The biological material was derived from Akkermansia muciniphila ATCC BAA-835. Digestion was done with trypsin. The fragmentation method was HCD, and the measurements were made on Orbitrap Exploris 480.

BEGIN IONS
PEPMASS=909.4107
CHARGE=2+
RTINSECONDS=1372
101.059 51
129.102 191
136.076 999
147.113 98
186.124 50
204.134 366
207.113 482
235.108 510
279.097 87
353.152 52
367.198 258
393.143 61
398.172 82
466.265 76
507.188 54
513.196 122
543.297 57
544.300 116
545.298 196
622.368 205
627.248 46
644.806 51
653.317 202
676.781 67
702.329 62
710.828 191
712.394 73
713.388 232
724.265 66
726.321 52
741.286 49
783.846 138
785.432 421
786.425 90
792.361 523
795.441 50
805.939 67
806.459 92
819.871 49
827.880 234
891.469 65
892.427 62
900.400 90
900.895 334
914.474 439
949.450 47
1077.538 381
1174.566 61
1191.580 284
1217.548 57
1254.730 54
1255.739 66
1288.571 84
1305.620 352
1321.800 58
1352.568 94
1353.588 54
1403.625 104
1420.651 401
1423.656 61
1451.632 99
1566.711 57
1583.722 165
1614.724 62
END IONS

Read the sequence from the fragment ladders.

The precursor appears at m/z 909.4107 with charge 2+; its neutral mass is 1816.807 Da.

Start at 19.018 (water plus a proton) and follow the y series from the C-terminus:
y1 147.113: +128.095 = K
y2 204.134: +57.021 = G
y3 367.198: +163.064 = Y
y4 466.265: +99.067 = V
y5 622.368: +156.103 = R
y6 785.432: +163.064 = Y
y7 914.474: +129.042 = E
y8 1077.538: +163.064 = Y
y9 1191.580: +114.042 = N
y10 1305.620: +114.040 = N
y11 1420.651: +115.031 = D
y12 1583.722: +163.071 = Y
Difference between MH+ and the last y ion: 234.09 = maybe A + Y, or F + S, or H + P; order not shown

Stepping through the b ions from the N-terminus, beginning from a proton (1.007):
b2 235.108: +234.101 = maybe A + Y, or F + S, or H + P; order not shown
b3 398.172: +163.064 = Y
b4 513.196: +115.024 = D
b5 627.248: +114.052 = N
b6 741.286: +114.038 = N
b(n) 1352.568: +611.282 = residues left unassigned
b(n) 1451.632: +99.064 = V
From the final b ion to the full peptide (MH+, water subtracted): 348.17 = residues left unassigned

These singly charged ions give only part of the sequence: {234.101}YDNNYEYRVYGK.

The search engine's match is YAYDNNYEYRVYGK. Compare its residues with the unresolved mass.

234.101 = YA (calculated 234.100)
Peptide mass: 1816.806 Da (calculated).

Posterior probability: 99%
Fragment assignments: 129.102: y1-H2O+ | 136.076: Imm-Y | 147.113: y1+ | 186.124: y2-H2O+ | 204.134: y2+ | 207.113: a2+ | 235.108: b2+ | 279.097: int YD | 367.198: y3+ | 393.143: int YDN | 398.172: b3+ | 466.265: y4+ | 507.188: int YDNN | 513.196: b4+ | 622.368: y5+ | 627.248: b5+ | 644.806: y10-NH3++ | 653.317: y10++ | 676.781: b10++ | 710.828: y11++ | 724.265: b6-NH3+ | 726.321: b11++ | 741.286: b6+ | 783.846: y12-NH3++ | 785.432: y6+ | 792.361: y12++ | 827.880: y13++ | 900.400: precursor-H2O++ | 900.895: precursor-NH3++ | 914.474: y7+ | 1077.538: y8+ | 1191.580: y9+ | 1305.620: y10+ | 1352.568: b10+ | 1403.625: y11-NH3+ | 1420.651: y11+ | 1451.632: b11+ | 1583.722: y12+